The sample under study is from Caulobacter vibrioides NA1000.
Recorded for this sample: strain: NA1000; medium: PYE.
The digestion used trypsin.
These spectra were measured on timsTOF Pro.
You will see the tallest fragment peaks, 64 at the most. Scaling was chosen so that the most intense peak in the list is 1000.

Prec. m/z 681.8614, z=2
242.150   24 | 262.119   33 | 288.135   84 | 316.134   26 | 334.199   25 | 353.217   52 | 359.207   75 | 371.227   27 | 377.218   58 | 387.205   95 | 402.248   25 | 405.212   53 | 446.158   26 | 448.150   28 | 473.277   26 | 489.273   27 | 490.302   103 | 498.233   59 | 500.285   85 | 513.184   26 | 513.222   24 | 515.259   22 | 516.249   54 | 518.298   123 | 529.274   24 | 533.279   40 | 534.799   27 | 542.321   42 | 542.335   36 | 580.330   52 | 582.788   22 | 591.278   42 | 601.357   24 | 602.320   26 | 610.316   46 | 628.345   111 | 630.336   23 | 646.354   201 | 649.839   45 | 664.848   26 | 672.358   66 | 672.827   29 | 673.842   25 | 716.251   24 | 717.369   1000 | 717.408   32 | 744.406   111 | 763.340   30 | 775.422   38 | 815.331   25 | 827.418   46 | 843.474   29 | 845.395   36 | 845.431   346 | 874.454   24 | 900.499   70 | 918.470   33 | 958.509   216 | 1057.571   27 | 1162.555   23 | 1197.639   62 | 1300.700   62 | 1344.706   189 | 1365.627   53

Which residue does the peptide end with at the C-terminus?
Arginine, written R.

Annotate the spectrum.
ion	m/z
internal LQ	242.150
b3-H2O	288.135
internal PMS	316.134
internal GTVL	371.227
a4	377.218
b4-H2O	387.205
y3	402.248
b4	405.212
y4	489.273
a5	490.302
b5-H2O	500.285
b5	518.298
b6-H2O	628.345
b6	646.354
y6	717.369
y7-H2O	827.418
y7	845.431
b8	874.454
y8	958.509
y9	1057.571
y11-H2O	1197.639

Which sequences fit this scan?
FGTVLQPMSVQR [99%]
Probable co-eluting peptide: LSDM(ox)GVAMGLQPK (2+, m/z 681.84): y7 744.406, y8 843.474, y9 900.499, y11 1162.555